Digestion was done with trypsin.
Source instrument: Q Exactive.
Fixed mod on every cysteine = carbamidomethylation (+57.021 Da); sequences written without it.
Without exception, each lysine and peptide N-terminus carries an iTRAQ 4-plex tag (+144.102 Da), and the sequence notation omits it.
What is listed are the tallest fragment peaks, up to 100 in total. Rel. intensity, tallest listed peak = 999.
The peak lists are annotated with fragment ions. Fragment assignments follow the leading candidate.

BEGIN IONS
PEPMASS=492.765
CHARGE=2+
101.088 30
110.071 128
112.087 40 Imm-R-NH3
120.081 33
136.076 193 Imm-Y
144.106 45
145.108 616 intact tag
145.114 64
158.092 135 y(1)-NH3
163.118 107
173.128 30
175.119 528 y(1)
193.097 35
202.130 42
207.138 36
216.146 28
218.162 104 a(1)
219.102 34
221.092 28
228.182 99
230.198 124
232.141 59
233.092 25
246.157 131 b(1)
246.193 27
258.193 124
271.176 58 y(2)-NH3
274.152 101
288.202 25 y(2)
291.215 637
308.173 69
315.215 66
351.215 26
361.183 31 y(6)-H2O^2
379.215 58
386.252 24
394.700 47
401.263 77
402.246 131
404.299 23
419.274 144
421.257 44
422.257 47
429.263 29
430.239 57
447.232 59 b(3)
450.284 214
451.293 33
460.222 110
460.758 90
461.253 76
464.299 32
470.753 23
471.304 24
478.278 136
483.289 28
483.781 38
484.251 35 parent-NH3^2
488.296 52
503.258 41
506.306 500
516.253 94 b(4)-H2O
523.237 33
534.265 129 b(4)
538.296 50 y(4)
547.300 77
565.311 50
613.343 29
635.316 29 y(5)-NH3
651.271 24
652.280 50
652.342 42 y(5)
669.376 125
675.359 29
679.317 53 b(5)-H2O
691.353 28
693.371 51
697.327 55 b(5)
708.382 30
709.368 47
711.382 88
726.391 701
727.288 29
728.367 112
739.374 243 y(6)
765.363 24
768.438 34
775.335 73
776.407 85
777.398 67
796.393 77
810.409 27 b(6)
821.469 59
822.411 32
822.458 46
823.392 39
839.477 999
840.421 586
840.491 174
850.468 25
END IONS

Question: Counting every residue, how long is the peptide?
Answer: Peptide length = 7 residues.

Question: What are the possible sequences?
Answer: TSNSYLR [0.98]